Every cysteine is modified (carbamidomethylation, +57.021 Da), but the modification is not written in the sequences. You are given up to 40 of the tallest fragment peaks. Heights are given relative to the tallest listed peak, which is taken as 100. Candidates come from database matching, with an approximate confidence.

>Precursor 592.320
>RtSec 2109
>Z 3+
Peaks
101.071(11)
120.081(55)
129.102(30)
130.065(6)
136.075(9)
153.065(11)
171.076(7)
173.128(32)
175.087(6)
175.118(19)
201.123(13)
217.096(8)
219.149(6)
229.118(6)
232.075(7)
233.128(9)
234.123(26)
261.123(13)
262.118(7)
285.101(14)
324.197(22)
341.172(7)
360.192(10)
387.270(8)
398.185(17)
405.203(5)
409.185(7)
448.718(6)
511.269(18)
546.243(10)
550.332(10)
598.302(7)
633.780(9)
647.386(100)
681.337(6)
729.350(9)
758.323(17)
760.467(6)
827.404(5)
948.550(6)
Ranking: {"M[Oxidation]HLLSTQSTIPYVLR": "high"}
Formula: C79H131N21O23S; Theoretical neutral mass: 1773.9447 Da; Backbone bonds with an ion: 10 of 14; Organism: Salmo salar; Order not fixed by the main ion series: M1-H2, T6-Q7, S8-T9, V13-L14
Explained peaks: y1 +R = 175.118, y3 +VL = 387.270, y4 +Y = 550.332, y5 +P = 647.386, y5²⁺ = 324.197, y6 +I = 760.467, y8 +ST = 948.550, b2 +M[Oxidation]H = 285.101, b3 +L = 398.185, b4 +L = 511.269, b5 +S = 598.302, b7 +TQ = 827.404, b6-H2O = 681.337, b6-H2O²⁺ = 341.172, b7-H2O²⁺ = 405.203, b8-H2O²⁺ = 448.718, LS-CO internal = 173.128, LS internal = 201.123, PY-CO internal = 233.128, PY internal = 261.123, PYV internal = 360.192, Q immonium = 101.071, Y immonium = 136.075

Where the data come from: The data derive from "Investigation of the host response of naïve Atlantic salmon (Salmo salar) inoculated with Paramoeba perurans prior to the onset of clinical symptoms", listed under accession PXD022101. The sample material stems from Salmo salar. Conditions of this sample: material: blood serum. enzyme=trypsin. The peptide ions were fragmented by HCD; the mass spectrometer was Q Exactive.